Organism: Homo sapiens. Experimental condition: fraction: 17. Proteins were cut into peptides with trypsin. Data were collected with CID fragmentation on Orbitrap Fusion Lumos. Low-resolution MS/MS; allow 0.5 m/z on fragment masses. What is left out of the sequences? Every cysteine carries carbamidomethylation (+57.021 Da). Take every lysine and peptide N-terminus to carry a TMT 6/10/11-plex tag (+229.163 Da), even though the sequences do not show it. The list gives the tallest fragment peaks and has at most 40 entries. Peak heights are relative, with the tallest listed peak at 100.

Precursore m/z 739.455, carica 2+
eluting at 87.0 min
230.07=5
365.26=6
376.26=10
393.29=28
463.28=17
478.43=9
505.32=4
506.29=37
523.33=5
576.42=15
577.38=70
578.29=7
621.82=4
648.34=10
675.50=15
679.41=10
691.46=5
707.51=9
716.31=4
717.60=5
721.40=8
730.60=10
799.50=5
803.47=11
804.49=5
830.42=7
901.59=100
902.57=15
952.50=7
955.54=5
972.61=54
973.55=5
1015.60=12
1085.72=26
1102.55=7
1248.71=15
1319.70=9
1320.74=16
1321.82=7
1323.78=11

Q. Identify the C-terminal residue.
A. K = lysine.

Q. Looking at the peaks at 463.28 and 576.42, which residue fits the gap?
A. Between the peaks lies a gap of 113.14, matching leucine or isoleucine (L/I), for which the residue mass is 113.08.

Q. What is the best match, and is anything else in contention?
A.
  YIAPEVLSK - 99%

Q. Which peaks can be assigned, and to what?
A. 376.26 y1 +K | 463.28 y2 +S | 576.42 y3 +L | 675.50 y4 +V | 901.59 y6 +PE | 972.61 y7 +A | 1085.72 y8 +I | 393.29 b1 +Y | 506.29 b2 +I | 577.38 b3 +A | 803.47 b5 +PE | 902.57 b6 +V | 1015.60 b7 +L | 1102.55 b8 +S | 955.54 y7-NH3 | 365.26 a1 | 478.43 a2 | 730.60 prec-H2O^2 | 578.29 b3 isotope | 973.55 y7 isotope

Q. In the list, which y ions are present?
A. y1, y2, y3, y4, y6, y7 and y8.